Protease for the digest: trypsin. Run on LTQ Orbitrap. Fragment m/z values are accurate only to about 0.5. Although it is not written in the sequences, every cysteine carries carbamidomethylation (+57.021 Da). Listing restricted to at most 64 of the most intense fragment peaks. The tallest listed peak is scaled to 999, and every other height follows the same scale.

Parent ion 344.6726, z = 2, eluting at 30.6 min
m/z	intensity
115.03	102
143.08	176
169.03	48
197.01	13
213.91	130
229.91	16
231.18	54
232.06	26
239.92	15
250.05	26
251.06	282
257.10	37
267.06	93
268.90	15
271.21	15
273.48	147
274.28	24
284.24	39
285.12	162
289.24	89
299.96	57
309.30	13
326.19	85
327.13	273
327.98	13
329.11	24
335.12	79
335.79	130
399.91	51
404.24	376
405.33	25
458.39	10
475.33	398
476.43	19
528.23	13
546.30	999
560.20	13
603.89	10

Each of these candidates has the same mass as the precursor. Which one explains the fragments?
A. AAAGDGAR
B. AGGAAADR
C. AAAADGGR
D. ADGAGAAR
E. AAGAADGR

C, AAAADGGR.

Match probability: 99%
Matched peaks:
115.03: a2
143.08: b2
257.10: a4
267.06: b4-H2O
273.48: y6^2
285.12: b4
289.24: y3
335.79: parent-H2O^2
404.24: y4
405.33: y4 M+1
475.33: y5
476.43: y5 M+1
546.30: y6